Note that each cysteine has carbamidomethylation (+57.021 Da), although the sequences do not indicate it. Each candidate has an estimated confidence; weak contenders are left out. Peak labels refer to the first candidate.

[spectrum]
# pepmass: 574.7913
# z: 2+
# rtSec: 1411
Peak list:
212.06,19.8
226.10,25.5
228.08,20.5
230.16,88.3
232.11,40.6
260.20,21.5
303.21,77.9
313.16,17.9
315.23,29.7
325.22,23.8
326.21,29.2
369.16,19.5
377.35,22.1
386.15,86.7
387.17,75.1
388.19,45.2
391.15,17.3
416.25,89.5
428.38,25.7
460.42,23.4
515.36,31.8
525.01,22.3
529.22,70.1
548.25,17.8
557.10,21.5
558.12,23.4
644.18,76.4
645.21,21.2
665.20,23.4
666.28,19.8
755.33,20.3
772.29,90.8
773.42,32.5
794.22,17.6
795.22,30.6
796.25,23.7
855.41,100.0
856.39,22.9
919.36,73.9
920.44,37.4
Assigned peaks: [(232.11, "y2"), (303.21, "y3"), (416.25, "y4"), (529.22, "y5"), (644.18, "y6"), (772.29, "y7"), (919.36, "y8"), (460.42, "y8++"), (230.16, "b2"), (755.33, "y7-NH3"), (212.06, "b2-H2O"), (645.21, "y6 iso1"), (773.42, "y7 iso1"), (920.44, "y8 iso1")]
Leading candidate: TQM(ox)QDIIAGR, high
Calculated monoisotopic mass: 1147.5656 Da | Error: +2.2 ppm | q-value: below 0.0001 | From protein: PTS system glucose-specific EIICBA component (ptsG, P20166) | Observed mass: 1147.568 Da

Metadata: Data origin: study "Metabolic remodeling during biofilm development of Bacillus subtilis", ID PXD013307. Biological source: Bacillus subtilis subsp. subtilis NCIB 3610 = ATCC 6051 = DSM 10. Sample details: strain: NCIB 3610; material: pellicle biofilm cells; time: 32 h. The peptides come from proteins digested with trypsin. The data were collected using HCD fragmentation. Fragment tolerance: 0.5 m/z.